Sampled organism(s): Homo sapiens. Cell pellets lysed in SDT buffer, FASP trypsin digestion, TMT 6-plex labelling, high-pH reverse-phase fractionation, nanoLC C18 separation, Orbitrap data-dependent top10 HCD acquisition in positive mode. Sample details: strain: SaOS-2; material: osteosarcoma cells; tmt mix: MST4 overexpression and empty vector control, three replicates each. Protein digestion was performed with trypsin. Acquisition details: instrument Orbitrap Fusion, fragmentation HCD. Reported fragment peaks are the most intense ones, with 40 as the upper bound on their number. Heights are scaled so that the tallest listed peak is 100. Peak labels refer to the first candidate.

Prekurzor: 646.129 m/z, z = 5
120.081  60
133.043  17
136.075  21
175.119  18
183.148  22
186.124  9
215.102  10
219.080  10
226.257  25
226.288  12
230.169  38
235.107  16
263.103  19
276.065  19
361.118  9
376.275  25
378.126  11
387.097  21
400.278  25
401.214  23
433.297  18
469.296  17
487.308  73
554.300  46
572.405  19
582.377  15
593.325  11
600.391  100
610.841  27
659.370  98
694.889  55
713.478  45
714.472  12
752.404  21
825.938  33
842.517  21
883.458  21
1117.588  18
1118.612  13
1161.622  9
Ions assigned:
y1 +R	175.119
y3 +PE	401.214
y7(2+)	554.300
y8(2+) +L	610.841
y9(2+) +P	659.370
y10(2+) +A	694.889
y11(2+) +D	752.404
y12(2+) +F	825.938
y13(2+) +D	883.458
b2 +(tmt)-AV	400.278
b3 +S	487.308
b4 +I	600.391
b5 +I	713.478
b6 +E	842.517
b8 +C(cam)D	1117.588
b3-H2O	469.296
b4-H2O	582.377
VD internal	215.102
DF-CO internal	235.107
DF internal	263.103
C(cam)D internal	276.065
DMN internal	361.118
imm(F)	120.081
imm(C(cam))	133.043
imm(Y)	136.075
whole tag	230.169
Proposed peptide: (tmt)-AVSIIEC(cam)DMNVDFDAPLGYK(tmt)EPER (prob. 0.99)
PTMs: a TMT 6/10/11-plex tag on the N-terminus, carbamidomethylation on C7 and a TMT 6/10/11-plex tag on K20
Chemical formula: C136[13C]8H226N32[15N]2O45S2
Monoisotopic mass: 3225.6092 Da
Intensity explained: 80%
Source protein: Ubiquitin recognition factor in ER-associated degradation protein 1 (UFD1, Q92890)
Protein positions: 179-202
Organism: Homo sapiens
Order taken from the database: A1-V2, C7-D8, M9-V11, G18-E21, P22-E23